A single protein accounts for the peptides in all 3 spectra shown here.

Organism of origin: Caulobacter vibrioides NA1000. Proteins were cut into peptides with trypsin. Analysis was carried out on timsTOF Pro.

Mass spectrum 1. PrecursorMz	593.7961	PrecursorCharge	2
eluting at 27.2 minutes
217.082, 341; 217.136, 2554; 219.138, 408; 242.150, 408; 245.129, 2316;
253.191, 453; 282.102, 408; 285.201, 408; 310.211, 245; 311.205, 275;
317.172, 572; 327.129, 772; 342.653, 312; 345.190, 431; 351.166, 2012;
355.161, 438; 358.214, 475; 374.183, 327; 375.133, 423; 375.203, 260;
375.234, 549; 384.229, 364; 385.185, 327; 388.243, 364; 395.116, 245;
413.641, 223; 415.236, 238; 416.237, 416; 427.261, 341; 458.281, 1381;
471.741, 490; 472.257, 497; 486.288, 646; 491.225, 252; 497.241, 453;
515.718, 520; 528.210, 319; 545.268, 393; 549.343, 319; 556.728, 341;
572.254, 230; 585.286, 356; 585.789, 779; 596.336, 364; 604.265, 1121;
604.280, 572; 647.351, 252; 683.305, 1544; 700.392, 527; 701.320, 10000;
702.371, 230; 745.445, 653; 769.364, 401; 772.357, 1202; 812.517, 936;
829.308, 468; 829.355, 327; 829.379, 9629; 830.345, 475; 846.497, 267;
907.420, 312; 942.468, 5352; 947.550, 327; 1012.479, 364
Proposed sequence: MLLGAPNDAER (confidence 0.99)
Explained peaks:
* 217.14 = a2
* 242.15 = int LGA
* 245.13 = b2
* 327.13 = int PND
* 342.65 = y6-NH3(2+)
* 351.17 = y6(2+)
* 358.21 = b3
* 375.20 = y3
* 415.24 = b4
* 471.74 = y9(2+)
* 585.29 = precursor-NH3(2+)
* 604.27 = y5
* 683.31 = y6-H2O
* 701.32 = y6
* 772.36 = y7
* 829.38 = y8
* 942.47 = y9
* 1012.48 = b10

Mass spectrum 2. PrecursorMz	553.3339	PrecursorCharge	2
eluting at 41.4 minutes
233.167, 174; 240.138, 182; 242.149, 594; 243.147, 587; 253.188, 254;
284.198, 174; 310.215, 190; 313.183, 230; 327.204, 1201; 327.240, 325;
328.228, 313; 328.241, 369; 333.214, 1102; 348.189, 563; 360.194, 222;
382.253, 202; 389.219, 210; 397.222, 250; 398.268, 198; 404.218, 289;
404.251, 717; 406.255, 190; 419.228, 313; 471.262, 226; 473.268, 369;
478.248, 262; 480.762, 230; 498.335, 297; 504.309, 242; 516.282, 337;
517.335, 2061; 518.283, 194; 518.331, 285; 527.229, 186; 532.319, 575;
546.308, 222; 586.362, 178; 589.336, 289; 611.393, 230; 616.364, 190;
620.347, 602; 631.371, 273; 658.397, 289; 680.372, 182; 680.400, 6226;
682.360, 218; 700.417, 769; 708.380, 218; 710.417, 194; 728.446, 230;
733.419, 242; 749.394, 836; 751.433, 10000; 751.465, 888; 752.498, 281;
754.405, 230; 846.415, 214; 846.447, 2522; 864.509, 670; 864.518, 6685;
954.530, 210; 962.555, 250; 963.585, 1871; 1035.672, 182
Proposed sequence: AAVIAYLASVK (confidence 0.99)
Explained peaks:
* 242.15 = b3
* 284.20 = int AVI
* 333.21 = y3
* 348.19 = int IAY
* 404.25 = y4
* 419.23 = int AYLA
* 517.34 = y5
* 589.34 = b6
* 680.40 = y6
* 733.42 = y7-H2O
* 751.43 = y7
* 864.52 = y8
* 963.59 = y9

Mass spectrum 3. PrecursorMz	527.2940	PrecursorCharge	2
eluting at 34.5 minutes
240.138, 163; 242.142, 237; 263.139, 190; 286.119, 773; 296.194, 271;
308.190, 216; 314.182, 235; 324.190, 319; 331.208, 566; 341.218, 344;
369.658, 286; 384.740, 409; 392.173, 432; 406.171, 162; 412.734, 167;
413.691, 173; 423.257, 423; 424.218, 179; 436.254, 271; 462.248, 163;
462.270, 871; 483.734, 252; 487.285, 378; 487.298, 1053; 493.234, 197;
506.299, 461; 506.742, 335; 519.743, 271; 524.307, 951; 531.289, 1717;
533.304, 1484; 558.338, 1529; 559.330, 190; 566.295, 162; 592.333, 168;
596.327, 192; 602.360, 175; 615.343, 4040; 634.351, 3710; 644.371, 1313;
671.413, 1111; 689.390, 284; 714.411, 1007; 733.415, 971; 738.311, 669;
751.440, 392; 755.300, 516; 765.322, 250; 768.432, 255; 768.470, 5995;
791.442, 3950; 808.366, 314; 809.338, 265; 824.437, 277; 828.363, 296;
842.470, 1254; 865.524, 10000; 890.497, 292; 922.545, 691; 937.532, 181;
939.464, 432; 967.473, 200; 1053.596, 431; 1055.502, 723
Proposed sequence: MGPPLAGVVGR (confidence 0.99)
Explained peaks:
* 286.12 = b3
* 314.18 = y3-NH3
* 331.21 = y3
* 384.74 = y8(2+)
* 436.25 = int PPLAG
* 487.30 = y5
* 558.34 = y6
* 671.41 = y7
* 751.44 = y8-NH3
* 768.47 = y8
* 865.52 = y9
* 922.55 = y10
Looks chimeric with: VLQVPTLER (2+), giving b3 341.22, y5 615.34, y6 714.41, y7 842.47

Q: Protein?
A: Cytochrome c (CCNA_01704, A0A0H3CA31).

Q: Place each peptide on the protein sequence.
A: MGPPLAGVVGR (46-56), MLLGAPNDAER (98-108), AAVIAYLASVK (109-119).

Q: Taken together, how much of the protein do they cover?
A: Covered: 33 of 120 residues = 28%.